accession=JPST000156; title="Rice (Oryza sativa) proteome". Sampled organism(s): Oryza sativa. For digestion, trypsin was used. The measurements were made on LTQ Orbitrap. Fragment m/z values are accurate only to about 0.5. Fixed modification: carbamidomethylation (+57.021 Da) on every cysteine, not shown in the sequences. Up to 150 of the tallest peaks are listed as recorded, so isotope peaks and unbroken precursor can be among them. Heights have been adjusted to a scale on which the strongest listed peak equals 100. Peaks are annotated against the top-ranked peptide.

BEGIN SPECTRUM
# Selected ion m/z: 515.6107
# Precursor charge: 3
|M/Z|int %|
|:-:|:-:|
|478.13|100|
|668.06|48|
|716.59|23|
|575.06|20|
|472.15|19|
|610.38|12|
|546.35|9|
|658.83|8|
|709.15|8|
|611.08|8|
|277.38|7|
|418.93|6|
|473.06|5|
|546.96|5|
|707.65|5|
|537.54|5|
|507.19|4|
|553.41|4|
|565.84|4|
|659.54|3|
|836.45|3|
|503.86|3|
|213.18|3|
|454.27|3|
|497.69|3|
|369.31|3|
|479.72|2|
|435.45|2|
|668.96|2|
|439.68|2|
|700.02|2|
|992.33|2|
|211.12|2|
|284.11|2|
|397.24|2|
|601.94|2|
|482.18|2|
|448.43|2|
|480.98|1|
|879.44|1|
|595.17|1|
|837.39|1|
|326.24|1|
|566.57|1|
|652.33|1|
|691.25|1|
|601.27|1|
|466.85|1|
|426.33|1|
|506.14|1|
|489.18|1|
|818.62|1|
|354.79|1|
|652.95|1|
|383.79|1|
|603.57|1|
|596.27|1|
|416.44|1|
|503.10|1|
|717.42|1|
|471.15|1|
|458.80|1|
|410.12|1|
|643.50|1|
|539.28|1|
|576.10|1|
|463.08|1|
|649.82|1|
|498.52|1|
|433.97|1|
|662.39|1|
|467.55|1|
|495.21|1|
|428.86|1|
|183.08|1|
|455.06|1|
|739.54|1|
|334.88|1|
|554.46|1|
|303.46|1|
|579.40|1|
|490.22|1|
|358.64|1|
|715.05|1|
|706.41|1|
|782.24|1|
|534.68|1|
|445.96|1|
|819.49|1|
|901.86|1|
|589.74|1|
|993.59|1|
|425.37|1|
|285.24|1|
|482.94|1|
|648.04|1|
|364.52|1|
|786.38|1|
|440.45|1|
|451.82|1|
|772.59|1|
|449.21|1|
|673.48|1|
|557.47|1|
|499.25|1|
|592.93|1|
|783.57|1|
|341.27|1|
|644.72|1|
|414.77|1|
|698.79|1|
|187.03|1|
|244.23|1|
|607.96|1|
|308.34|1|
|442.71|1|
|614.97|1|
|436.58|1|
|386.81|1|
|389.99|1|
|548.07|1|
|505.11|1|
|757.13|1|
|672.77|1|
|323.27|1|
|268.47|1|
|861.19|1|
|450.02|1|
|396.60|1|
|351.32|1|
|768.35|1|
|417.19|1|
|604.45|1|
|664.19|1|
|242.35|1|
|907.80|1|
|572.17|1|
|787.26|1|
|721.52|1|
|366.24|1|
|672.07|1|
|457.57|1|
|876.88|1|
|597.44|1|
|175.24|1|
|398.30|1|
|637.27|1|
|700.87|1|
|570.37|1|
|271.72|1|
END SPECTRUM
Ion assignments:
478.13  y14(3+)
668.06  y13(2+)
716.59  y14(2+)
575.06  y11(2+)
472.15  y14-H2O(3+)
610.38  y12(2+)
546.35  y10(2+)
658.83  y13-H2O(2+)
709.15  b8
277.38  y4(2+)
418.93  y7(2+)
553.41  y4
836.45  y7
497.69  y9(2+)
837.39  y7+i
554.46  y4+i
Candidate peptides: {"LPDAGPSAPADHLRK": "almost certain, 99%"}
Chemical formula: C67H109N21O21
Theoretical neutral mass: 1543.8107 Da
Intensity explained: 65%
Cleavages seen: 8 of 14
Taxon: Oryza sativa
Neutral mass: 1543.810 Da